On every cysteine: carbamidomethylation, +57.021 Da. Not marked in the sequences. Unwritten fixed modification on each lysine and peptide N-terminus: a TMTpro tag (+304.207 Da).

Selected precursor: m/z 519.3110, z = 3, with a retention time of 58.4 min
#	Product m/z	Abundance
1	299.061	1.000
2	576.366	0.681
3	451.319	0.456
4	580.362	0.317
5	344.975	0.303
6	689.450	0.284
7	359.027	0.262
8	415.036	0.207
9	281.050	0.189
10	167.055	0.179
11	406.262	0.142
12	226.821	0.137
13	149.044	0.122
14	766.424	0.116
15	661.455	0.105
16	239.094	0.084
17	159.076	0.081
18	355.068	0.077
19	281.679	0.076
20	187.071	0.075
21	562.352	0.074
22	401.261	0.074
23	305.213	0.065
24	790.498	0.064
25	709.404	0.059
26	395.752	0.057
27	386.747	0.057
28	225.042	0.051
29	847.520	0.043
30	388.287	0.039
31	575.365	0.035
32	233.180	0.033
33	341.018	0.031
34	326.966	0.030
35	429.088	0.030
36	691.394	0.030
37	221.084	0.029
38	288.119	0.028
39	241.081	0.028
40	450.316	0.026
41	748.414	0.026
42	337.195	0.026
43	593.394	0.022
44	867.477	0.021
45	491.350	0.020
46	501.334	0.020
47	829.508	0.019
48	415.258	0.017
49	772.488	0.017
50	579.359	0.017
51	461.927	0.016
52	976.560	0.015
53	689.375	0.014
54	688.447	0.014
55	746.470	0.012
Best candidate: TLGLTGEEK (prob. 0.99)
Modified residues: only the fixed ones | Chemical formula: C56[13C]14H120N12[15N]4O22 | Theoretical neutral mass: 1554.9114 Da | Precursor mass error: -0.2 ppm | Explained intensity: 47% | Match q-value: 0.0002 | Observed mass: 1554.911 Da
Peak annotations:
* 159.076 = TG internal
* 187.071 = GE internal
* 281.679 = y2-H2O++
* 288.119 = TGE internal
* 305.213 = cleaved tag
* 406.262 = b1
* 451.319 = y1
* 491.350 = a2
* 501.334 = b2-H2O
* 562.352 = y2-H2O
* 576.366 = b3
* 580.362 = y2
* 661.455 = a4
* 689.450 = b4
* 691.394 = y3-H2O
* 709.404 = y3
* 748.414 = y4-H2O
* 766.424 = y4
* 772.488 = b5-H2O
* 790.498 = b5
* 829.508 = b6-H2O
* 847.520 = b6
* 867.477 = y5
* 976.560 = b7

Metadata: Cleavage enzyme: trypsin. The data come from Orbitrap Fusion Lumos.